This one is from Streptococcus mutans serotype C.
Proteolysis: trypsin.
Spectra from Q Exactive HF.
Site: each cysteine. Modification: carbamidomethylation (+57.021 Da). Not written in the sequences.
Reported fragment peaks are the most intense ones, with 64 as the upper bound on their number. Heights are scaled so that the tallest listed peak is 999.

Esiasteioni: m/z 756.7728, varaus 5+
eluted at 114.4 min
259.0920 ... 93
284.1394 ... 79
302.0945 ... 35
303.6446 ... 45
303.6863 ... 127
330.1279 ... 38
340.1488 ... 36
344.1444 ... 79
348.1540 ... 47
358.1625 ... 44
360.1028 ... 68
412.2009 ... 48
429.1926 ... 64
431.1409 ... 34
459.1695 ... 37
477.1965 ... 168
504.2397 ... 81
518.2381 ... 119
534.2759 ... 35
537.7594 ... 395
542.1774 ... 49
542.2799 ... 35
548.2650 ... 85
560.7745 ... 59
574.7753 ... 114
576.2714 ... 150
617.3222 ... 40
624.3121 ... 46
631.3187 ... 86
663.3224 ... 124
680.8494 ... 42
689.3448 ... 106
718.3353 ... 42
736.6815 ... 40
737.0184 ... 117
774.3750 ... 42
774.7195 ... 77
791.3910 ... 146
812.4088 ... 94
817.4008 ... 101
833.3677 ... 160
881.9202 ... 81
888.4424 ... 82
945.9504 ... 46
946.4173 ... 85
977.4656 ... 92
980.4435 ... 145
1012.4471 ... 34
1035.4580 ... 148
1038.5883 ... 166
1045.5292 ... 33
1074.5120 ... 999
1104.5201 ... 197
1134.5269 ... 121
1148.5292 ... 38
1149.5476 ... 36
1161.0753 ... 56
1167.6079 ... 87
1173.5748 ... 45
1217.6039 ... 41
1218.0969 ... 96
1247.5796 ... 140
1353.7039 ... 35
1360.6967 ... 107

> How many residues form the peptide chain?
32 residues long.

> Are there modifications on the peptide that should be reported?
The answer is no.

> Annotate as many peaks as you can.
259.0920,internal EE
284.1394,internal PW
302.0945,internal ADD
330.1279,internal AEE
340.1488,internal EEV-H2O
344.1444,internal DEV
348.1540,b3
358.1625,internal EEV
360.1028,internal DDE
431.1409,internal ADDE
459.1695,internal DDEV
477.1965,b4
534.2759,y4
537.7594,y8^2
542.2799,y13^3
548.2650,a5
576.2714,b5
663.3224,y5
689.3448,b6
736.6815,y18^3
774.3750,y19^3
791.3910,y6
817.4008,b7
888.4424,b8
945.9504,y15^2
977.4656,y7
1074.5120,y8
1104.5201,y18^2
1161.0753,y19^2
1173.5748,y9
1217.6039,y20^2
1218.0969,y20^2 isotope
1247.5796,b22^2

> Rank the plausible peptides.
FAEEVLQADDEVLISVMEHHSNIVPWQEACRK (strong)

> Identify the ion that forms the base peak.
The ion y8 accounts for m/z 1074.5120: the last 8 residues (PWQEACRK), charge 1+.

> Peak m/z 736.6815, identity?
The ion observed at m/z 736.6815 is y18^3. It represents the last 18 residues (SVMEHHSNIVPWQEACRK), charge 3+.

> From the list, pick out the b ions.
b3, b4, b5, b6, b7, b8 and b22.

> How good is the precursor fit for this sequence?
m/z (calc) = 756.7689; error = +5.1 ppm.